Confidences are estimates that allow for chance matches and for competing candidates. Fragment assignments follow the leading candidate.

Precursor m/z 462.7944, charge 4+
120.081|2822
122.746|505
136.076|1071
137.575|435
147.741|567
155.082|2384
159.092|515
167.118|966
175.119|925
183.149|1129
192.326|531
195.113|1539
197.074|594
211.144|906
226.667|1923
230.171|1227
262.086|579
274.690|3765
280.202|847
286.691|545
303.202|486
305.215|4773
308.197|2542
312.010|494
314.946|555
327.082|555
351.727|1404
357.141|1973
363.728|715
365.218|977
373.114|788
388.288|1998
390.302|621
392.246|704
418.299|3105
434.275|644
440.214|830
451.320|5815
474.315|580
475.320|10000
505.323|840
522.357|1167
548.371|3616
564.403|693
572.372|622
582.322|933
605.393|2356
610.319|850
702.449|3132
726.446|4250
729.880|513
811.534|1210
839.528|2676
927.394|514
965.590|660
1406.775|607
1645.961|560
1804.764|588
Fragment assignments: b2 at 475.320; y1 at 451.320; intact tag at 305.215; b5 at 726.446; y2²⁺ at 274.690; y2 at 548.371; y4 at 702.449; b1 at 418.299; b6 at 839.528; internal LPP at 308.197; internal GP at 155.082; y3 at 605.393; internal PP at 195.113; y4²⁺ at 351.727; a6 at 811.534; internal LP-CO at 183.149; internal PPGL at 365.218; internal PP-CO at 167.118; internal LP at 211.144; y7²⁺ at 505.323; b3 at 572.372; a1 at 390.302; y3²⁺ at 303.202
Putative peptide: (+304.21)-LGPPGLPPLPGPK(+304.21), 99%
Mods: a TMTpro tag on the N-terminus and a TMTpro tag on K13
Elemental formula: C76[13C]14H148N16[15N]4O20
Share of listed intensity explained: 66%
Bond coverage: 9 of 12
From protein: Isoform 5 of Splicing factor 1 (SF1, Q15637-5)
Organism: Homo sapiens
Measured neutral mass: 1847.148 Da
Residues whose order the peaks leave open: P4-G5, P7-L9

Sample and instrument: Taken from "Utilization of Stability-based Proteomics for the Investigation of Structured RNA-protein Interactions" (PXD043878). Species sampled: Homo sapiens. Cleavage enzyme: trypsin. MS2 spectra: HCD, acquired on Orbitrap Exploris 480.